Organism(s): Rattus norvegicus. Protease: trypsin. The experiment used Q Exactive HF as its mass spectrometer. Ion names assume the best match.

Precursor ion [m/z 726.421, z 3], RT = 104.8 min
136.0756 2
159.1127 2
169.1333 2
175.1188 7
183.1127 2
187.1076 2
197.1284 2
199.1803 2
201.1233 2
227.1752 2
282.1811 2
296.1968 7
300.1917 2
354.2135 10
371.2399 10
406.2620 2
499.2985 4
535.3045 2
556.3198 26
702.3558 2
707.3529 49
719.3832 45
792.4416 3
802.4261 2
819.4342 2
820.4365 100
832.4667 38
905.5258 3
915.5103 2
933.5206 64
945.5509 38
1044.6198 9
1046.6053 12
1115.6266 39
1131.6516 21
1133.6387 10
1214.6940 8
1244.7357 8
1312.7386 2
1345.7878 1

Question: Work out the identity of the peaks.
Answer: {"175.1188": "y1", "371.2399": "y3", "499.2985": "y4", "556.3198": "y5", "719.3832": "y6", "832.4667": "y7", "945.5509": "y8", "1044.6198": "y9", "1131.6516": "y10", "1244.7357": "y11", "406.2620": "b1", "535.3045": "b2", "707.3529": "b4", "820.4365": "b5", "933.5206": "b6", "1046.6053": "b7", "1133.6387": "b8", "1345.7878": "b10", "354.2135": "y3-NH3", "702.3558": "y6-NH3", "802.4261": "b5-H2O", "915.5103": "b6-H2O", "1115.6266": "b8-H2O", "1214.6940": "b9-H2O", "792.4416": "a5", "905.5258": "a6", "159.1127": "int SV-CO", "169.1333": "int PV-CO", "183.1127": "int LS-H2O", "187.1076": "int SV", "197.1284": "int PV", "199.1803": "int LL-CO", "201.1233": "int LS", "227.1752": "int LL", "282.1811": "int LSV-H2O", "300.1917": "int LSV", "136.0756": "imm(Y)"}

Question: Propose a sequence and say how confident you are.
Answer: (tmtpro)-TEGDLLLSVLLYGQPVR
Chance of being right: 99%
Other contenders: none